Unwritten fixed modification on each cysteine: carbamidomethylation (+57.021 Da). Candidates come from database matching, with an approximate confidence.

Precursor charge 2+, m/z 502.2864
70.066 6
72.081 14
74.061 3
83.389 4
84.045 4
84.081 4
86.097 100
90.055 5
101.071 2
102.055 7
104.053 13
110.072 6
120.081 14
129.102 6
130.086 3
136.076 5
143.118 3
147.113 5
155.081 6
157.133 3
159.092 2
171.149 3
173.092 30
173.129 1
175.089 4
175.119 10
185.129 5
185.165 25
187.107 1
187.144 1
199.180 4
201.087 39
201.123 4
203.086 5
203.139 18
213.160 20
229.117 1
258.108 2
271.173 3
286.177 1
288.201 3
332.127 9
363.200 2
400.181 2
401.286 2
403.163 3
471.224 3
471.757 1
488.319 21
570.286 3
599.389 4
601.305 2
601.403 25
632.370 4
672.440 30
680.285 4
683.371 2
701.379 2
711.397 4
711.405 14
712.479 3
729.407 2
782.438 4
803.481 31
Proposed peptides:
1. AEMALSLLR: 0.90
Modifications: none; Molecular formula: C43H78N12O13S; Calculated monoisotopic mass: 1002.5532 Da; Error: +5.0 ppm; Share of listed intensity explained: 61%; Bonds covered: 7 of 8; Precursor neutral mass: 1002.558 Da
Ion assignments:
86.097: imm L/I
201.087: b2
803.481: y7
173.092: a2
672.440: y6
601.403: y5
488.319: y4
104.053: imm M
175.119: y1
332.127: b3
102.055: imm E
185.129: int. AL
203.086: int. MA
201.123: int. LS
175.089: int. MA-CO
84.045: imm E-H2O
157.133: int. AL-CO
403.163: b4
271.173: y2-NH3
288.201: y2
401.286: y3
173.129: int. LS-CO

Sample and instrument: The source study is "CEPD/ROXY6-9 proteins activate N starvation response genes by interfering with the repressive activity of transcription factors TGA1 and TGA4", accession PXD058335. Source species: Arabidopsis thaliana. Peptides were generated by digestion with trypsin. The experiment used Q Exactive HF as its mass spectrometer. The peak lists were processed by MaxQuant, which moves fragments of known charge to their 1+ m/z.